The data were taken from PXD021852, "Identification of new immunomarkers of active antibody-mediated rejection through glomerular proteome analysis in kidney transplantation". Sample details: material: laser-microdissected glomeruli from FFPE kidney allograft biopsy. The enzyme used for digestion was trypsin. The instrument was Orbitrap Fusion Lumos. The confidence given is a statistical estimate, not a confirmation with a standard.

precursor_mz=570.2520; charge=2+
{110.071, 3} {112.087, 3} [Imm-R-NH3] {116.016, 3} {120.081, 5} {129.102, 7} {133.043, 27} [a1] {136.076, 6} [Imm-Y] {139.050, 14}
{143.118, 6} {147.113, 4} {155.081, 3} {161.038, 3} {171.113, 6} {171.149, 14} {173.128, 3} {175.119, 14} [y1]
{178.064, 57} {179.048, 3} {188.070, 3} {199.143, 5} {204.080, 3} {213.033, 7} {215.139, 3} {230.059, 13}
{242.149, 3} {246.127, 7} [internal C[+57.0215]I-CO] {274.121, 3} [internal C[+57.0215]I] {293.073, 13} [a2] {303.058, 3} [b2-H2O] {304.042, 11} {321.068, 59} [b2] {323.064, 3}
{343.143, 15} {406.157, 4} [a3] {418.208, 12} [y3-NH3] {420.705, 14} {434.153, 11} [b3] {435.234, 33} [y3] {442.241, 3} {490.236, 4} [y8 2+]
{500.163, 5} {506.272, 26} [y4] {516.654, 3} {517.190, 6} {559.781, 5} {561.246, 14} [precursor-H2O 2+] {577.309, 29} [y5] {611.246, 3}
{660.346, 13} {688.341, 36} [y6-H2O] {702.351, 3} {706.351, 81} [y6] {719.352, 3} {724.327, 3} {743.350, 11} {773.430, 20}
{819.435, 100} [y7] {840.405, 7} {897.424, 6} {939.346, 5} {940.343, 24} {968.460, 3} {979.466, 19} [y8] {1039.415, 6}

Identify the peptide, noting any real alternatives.
C[+57.0215]C[+57.0215]IT[+27.9949]AAPYR
How sure: 0.90